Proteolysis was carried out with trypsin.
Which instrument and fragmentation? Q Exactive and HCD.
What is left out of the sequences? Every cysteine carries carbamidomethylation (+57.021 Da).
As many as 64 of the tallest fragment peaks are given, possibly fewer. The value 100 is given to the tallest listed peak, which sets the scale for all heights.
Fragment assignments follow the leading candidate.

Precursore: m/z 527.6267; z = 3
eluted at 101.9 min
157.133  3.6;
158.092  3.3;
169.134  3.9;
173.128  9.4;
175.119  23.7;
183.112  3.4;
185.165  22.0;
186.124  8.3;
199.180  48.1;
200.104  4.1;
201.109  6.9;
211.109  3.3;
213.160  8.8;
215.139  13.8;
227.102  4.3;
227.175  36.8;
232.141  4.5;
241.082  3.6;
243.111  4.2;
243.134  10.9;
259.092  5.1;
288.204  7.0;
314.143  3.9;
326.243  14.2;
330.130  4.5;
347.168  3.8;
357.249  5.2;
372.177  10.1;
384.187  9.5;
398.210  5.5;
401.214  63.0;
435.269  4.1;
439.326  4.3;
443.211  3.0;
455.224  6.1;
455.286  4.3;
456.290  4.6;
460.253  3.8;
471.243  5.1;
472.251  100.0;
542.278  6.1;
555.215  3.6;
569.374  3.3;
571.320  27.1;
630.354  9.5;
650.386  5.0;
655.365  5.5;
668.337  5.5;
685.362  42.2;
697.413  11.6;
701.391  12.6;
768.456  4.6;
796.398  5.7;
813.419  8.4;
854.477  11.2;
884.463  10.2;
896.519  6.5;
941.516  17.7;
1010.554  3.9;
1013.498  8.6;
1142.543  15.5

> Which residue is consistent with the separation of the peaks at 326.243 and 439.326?
Here the gap is 113.083, a match for leucine or isoleucine (L/I) with its residue mass of 113.084.

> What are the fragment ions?
m/z 175.119: y(1)
m/z 401.214: y(3)
m/z 201.109: y(3) 2+
m/z 472.251: y(4)
m/z 571.320: y(5)
m/z 685.362: y(6)
m/z 813.419: y(7)
m/z 884.463: y(8)
m/z 1013.498: y(9)
m/z 1142.543: y(10)
m/z 227.175: b(2)
m/z 326.243: b(3)
m/z 439.326: b(4)
m/z 697.413: b(6)
m/z 768.456: b(7)
m/z 1010.554: b(9)
m/z 158.092: y(1)-NH3
m/z 384.187: y(3)-NH3
m/z 455.224: y(4)-NH3
m/z 668.337: y(6)-NH3
m/z 796.398: y(7)-NH3
m/z 398.210: y(7)-H2O 2+
m/z 199.180: a(2)
m/z 185.165: internal-IV-CO
m/z 200.104: internal-AQ
m/z 213.160: internal-IV
m/z 215.139: internal-IE-CO
m/z 227.102: internal-PE
m/z 241.082: internal-EE-H2O
m/z 243.111: internal-QN
m/z 243.134: internal-IE
m/z 259.092: internal-EE
m/z 330.130: internal-EEA
m/z 372.177: internal-IEE
m/z 443.211: internal-IEEA
m/z 455.286: internal-IVIE
m/z 471.243: internal-VIEE

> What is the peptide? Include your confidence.
LIVIEEAQNVAPER
Probability: 0.99

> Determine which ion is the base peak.
The m/z 472.251 peak is y(4), meaning the last 4 residues (APER), charge 1+.

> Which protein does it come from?
PLD phosphodiesterase domain-containing protein (aq_1852, O67704), residues 502 to 515.

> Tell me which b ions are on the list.
b2, b3, b4, b6, b7 and b9.